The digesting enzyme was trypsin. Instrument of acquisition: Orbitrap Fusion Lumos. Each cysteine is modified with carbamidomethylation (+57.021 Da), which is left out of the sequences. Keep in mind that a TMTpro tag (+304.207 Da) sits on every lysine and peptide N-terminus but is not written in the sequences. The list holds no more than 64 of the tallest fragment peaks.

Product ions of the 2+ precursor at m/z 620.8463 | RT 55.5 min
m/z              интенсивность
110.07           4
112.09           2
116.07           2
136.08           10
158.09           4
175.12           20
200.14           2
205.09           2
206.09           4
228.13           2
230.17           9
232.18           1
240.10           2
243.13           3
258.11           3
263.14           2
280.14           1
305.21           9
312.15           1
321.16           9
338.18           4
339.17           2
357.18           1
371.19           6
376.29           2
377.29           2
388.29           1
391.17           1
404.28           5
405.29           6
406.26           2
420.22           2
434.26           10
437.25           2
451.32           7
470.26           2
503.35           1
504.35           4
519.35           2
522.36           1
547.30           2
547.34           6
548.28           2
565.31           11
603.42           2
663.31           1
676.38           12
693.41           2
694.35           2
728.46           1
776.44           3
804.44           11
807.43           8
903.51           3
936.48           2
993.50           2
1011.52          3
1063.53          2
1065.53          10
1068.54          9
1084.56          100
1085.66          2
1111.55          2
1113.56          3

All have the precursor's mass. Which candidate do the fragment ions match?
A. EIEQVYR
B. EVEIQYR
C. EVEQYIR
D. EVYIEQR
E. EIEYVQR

EIEQVYR, candidate A. A count of matched b and y ions gives 11 for A, 5 for B, 3 for C, 3 for D and 7 for E.

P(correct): 0.99
Annotation: y1 = 175.12, b3 = 676.38, b4 = 804.44, y4 = 565.31, Imm-Y = 136.08, b1 = 434.26, tag ion = 305.21, y2-NH3 = 321.16, y6 = 807.43, internal-IEQ = 371.19, b2 = 547.34, y1-NH3 = 158.09, y2 = 338.18, a4 = 776.44, b5 = 903.51, y4-NH3 = 548.28, y3 = 437.25, a1 = 406.26, y5 = 694.35, y4-H2O = 547.30, a2 = 519.35, internal-IEQV = 470.26, y5-NH3^2 = 339.17, Imm-R-NH3 = 112.09, y3-NH3 = 420.22, internal-EQV = 357.18